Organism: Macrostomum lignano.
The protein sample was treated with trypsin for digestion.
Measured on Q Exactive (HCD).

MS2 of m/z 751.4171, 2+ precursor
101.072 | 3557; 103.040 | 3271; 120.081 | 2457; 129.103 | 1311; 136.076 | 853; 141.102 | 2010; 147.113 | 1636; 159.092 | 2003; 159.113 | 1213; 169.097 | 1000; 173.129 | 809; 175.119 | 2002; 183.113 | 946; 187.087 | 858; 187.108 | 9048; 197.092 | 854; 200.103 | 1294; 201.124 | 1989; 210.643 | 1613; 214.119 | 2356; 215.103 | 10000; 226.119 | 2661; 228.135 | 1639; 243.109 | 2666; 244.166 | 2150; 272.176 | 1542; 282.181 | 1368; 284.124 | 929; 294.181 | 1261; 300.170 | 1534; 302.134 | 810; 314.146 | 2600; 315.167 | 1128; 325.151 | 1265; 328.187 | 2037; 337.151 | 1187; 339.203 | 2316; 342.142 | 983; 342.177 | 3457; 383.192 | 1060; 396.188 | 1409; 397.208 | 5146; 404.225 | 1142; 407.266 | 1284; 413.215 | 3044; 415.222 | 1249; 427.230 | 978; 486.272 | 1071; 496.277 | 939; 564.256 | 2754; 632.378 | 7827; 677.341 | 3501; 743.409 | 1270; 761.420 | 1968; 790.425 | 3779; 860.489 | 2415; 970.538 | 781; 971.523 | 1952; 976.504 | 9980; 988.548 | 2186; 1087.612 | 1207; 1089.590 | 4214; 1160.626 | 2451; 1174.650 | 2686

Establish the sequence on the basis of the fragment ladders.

At charge 2+, a precursor m/z of 751.4171 gives a neutral mass of 1500.820 Da.

From a start of water plus a proton (19.018), the y ions read from the C-terminal end:
y1 147.113: +128.095 = K
y2 294.181: +147.068 = F
y3 407.266: +113.085 = L/I
y5 632.378: +225.112 = tentatively P + Q, order unknown
y6 761.420: +129.042 = E
y7 860.489: +99.069 = V
y8 988.548: +128.059 = Q
y9 1087.612: +99.064 = V
y10 1174.650: +87.038 = S
Difference between MH+ and the last y ion: 327.18 = unidentified residues

The b ladder begins at 1.007 (a proton) and is read from the N-terminus:
b2 215.103: +214.096 = tentatively D + V, order unknown
b3 328.187: +113.084 = L/I
b4 415.222: +87.035 = S

Combined: {214.096}LSVQVE{225.112}LFK. These steps give only the mass of each gap. Read L as L or I.

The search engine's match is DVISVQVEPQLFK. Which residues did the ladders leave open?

214.096: DV, 214.095 by calculation
225.112: PQ, 225.111 by calculation
Total: 1500.819 Da calculated, 1500.820 Da from the precursor.

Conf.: 0.99
Annotated peaks: {"147.113": "y1 +K", "294.181": "y2 +F", "407.266": "y3 +L", "632.378": "y5 +PQ", "761.420": "y6 +E", "860.489": "y7 +V", "988.548": "y8 +Q", "1087.612": "y9 +V", "1174.650": "y10 +S", "215.103": "b2 +DV", "328.187": "b3 +I", "415.222": "b4 +S", "129.103": "y1-H2O", "743.409": "y6-H2O", "970.538": "y8-H2O", "971.523": "y8-NH3", "197.092": "b2-H2O", "397.208": "b4-H2O", "496.277": "b5-H2O", "187.108": "a2", "315.167": "int. SVQ", "339.203": "int. PQL", "486.272": "int. PQLF", "101.072": "imm Q", "120.081": "imm F"}